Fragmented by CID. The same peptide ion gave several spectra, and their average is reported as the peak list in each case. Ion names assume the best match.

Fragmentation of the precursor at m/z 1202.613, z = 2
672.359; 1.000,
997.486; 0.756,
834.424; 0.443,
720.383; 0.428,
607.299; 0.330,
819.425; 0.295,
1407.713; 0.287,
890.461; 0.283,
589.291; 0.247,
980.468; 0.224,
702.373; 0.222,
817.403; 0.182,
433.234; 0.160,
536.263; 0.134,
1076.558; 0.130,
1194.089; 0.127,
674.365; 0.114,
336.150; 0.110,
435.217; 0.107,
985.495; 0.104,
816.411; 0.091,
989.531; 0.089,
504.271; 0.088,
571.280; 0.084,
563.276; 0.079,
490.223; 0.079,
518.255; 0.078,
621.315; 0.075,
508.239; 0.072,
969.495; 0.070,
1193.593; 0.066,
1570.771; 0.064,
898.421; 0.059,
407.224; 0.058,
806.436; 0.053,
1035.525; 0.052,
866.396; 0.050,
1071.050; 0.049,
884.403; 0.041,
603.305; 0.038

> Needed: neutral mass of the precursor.
2403.211 Da, from (m/z − 1.00728) × 2.

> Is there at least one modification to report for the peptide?
None to report.

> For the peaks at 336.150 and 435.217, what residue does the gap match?
gap=99.067; residue=valine (V); residue mass=99.068

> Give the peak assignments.
ion	m/z
y5	433.234
y6	504.271
y8	672.359
y9	819.425
y10	890.461
y11	989.531
y12	1076.558
y15	1407.713
y16	1570.771
y20^2+	985.495
b3	336.150
b4	435.217
b5	536.263
b6	607.299
b7	720.383
b8	834.424
b9	997.486
y13-18^2+	603.305
b5-18	518.255
b6-18	589.291
b7-18	702.373
b8-18	816.411
b8-17	817.403
b9-17	980.468
a4	407.224
a8	806.436
a9	969.495
parent-18^2+	1193.593
parent-17^2+	1194.089

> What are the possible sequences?
TYAVTALNYPSFSVAFPAAGGTAK, high, 99%

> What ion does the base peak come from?
Peak at m/z 672.359, assigned y8: the last 8 residues (PAAGGTAK), charge 1+.

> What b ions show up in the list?
b3, b4, b5, b6, b7, b8 and b9.